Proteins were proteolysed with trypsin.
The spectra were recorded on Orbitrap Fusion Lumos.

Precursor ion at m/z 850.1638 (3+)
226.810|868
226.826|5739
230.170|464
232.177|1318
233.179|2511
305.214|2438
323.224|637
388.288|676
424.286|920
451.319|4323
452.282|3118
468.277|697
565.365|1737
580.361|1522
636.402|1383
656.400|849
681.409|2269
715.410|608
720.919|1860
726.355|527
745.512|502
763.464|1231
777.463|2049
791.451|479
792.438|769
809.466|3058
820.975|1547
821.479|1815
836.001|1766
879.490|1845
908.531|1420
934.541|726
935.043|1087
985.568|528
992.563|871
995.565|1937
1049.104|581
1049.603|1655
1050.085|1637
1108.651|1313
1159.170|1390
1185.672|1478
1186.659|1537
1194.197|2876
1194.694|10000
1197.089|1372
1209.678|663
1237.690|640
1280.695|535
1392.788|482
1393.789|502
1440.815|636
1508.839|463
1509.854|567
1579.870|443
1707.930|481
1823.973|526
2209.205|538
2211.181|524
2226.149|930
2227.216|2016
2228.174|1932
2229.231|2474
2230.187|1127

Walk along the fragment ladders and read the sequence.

Since the precursor at m/z 850.1638 has charge 3+, its neutral mass is 2547.470 Da.

Take water plus a proton (19.018) as the start and read the y series from the C-terminus:
y1 451.319: +432.301 = K(+304.21)
y2 580.361: +129.042 = E
y3 681.409: +101.048 = T
y4 809.466: +128.057 = Q
y5 908.531: +99.065 = V
y6 995.565: +87.034 = S
y7 1108.651: +113.086 = L/I
y8 1237.690: +129.039 = E
The whole peptide (MH+) lies 1310.79 above the last y ion, matching residues left unassigned

b series, read from the N-terminus, beginning at a proton (1.007):
b1 452.282: +451.275 = F with the terminal +304.21
b2 565.365: +113.083 = L/I
b3 636.402: +71.037 = A
b5 879.490: +243.088 = possibly D + Q, or E + N, or G + W (order not shown)

Across the two ladders, b 879.490 to the complement of y 1237.690: 432.30 = K(+304.21)

That gives [+304.2071]-FLA<243.088>K[+304.2071]ELSVQTEK[+304.2071]; these steps do not settle the rest. L stands for leucine or isoleucine, which have the same mass.

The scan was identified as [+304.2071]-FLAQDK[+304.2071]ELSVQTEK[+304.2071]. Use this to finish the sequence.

243.088 Da is QD, whose residues add up to 243.086.
Whole peptide: calculated 2547.473 Da, measured 2547.470.

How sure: very strong
Fragment matches: 451.319 is y1 +K[+304.2071], 580.361 is y2 +E, 681.409 is y3 +T, 809.466 is y4 +Q, 908.531 is y5 +V, 995.565 is y6 +S, 1108.651 is y7 +L, 1237.690 is y8 +E, 992.563 is y12++, 1049.104 is y13++ +L, 452.282 is b1 +[+304.2071]-F, 565.365 is b2 +L, 636.402 is b3 +A, 879.490 is b5 +QD, 656.400 is b6++ +K[+304.2071], 720.919 is b7++ +E, 777.463 is b8++ +L, 820.975 is b9++ +S, 934.541 is b11++ +VQ, 791.451 is y4-H2O, 792.438 is y4-NH3, 424.286 is a1, 305.214 is tag ion, 821.479 is b9++ 13C, 935.043 is b11++ 13C